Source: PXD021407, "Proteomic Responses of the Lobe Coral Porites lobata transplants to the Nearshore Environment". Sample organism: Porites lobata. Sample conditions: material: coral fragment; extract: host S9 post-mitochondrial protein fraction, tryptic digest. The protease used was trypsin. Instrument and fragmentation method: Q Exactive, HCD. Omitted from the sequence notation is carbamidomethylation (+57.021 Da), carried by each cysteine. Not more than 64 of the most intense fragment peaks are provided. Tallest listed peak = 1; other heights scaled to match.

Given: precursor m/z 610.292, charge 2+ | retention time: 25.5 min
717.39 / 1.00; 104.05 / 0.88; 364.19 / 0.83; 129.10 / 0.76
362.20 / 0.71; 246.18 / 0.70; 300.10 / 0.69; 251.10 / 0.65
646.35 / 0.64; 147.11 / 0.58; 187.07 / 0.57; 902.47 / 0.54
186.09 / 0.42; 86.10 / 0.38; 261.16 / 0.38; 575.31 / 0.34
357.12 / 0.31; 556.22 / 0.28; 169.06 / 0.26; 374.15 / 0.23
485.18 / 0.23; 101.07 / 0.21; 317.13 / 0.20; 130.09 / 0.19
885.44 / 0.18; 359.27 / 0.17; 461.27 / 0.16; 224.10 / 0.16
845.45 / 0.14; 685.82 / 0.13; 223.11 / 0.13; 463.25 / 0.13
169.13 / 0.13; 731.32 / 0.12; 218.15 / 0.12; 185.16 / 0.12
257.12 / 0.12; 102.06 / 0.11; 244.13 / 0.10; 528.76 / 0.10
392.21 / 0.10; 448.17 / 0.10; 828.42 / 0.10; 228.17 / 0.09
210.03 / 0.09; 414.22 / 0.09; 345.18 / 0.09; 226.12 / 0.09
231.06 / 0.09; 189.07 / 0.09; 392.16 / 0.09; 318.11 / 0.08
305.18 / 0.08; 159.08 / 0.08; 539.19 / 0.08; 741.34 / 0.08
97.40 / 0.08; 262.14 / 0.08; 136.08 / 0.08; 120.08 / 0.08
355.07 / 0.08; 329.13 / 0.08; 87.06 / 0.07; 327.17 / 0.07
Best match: EGMGQAANVTNK
Conf.: near certain, 99%
Cleavages seen: 10 of 11
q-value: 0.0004
From protein: Urease (PLOB_00039705, A0ABN8MXF7)
Measured neutral mass: 1218.569 Da
Residues whose order the peaks leave open: E1-G2
Identified fragments:
87.06 N immonium
101.07 Q immonium
102.06 a(1)
104.05 M immonium
129.10 y(1)-H2O
130.09 y(1)-NH3
147.11 y(1)
159.08 a(2)
169.06 b(2)-H2O
186.09 internal GQ
187.07 b(2)
189.07 internal GM
244.13 y(2)-NH3
257.12 internal GQA
261.16 y(2)
300.10 b(3)-H2O
317.13 internal MGQ
318.11 b(3)
345.18 y(3)-NH3
357.12 b(4)-H2O
362.20 y(3)
374.15 internal GMGQ
414.22 y(8)-H2O²⁺
461.27 y(4)
485.18 b(5)-H2O
556.22 b(6)-H2O
575.31 y(5)
646.35 y(6)
717.39 y(7)
828.42 y(8)-NH3
845.45 y(8)
885.44 y(9)-NH3
902.47 y(9)